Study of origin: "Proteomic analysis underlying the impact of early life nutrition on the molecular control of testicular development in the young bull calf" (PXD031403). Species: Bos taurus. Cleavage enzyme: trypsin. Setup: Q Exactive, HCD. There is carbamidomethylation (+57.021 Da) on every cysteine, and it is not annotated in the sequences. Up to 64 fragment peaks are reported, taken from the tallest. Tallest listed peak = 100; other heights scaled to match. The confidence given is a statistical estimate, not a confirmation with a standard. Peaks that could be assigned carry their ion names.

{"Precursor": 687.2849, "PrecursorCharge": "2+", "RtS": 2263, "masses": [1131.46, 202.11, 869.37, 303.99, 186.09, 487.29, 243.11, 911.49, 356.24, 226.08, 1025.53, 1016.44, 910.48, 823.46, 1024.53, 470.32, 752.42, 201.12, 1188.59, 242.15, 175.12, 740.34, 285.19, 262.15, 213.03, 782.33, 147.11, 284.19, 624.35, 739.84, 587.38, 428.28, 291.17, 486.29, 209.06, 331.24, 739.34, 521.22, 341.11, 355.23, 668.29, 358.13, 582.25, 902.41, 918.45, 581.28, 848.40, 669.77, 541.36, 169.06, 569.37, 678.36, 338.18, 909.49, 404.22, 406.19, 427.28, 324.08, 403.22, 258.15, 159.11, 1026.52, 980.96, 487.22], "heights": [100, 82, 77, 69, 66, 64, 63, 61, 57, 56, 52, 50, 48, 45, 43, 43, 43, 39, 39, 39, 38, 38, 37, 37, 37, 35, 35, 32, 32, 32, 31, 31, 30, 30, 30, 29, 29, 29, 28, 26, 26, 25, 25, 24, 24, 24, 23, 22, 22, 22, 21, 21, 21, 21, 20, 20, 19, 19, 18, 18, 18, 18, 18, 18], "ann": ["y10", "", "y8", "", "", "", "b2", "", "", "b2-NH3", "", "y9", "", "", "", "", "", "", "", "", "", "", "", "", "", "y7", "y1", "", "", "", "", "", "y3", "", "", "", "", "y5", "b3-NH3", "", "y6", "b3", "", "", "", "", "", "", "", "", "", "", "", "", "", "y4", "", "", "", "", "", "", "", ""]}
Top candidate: NQDFSNFDDSGK
Conf.: 99%
Mods: none; Elemental formula: C57H80N16O24; Intensity explained: 25%; Bond coverage: 9 of 11; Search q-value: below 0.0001; Source protein: Protein NEDD1 (NEDD1, Q3B7M6); Position in protein: 392-403; Organism: Bos taurus; Stretches of unproven order: N1-Q2, S10-G11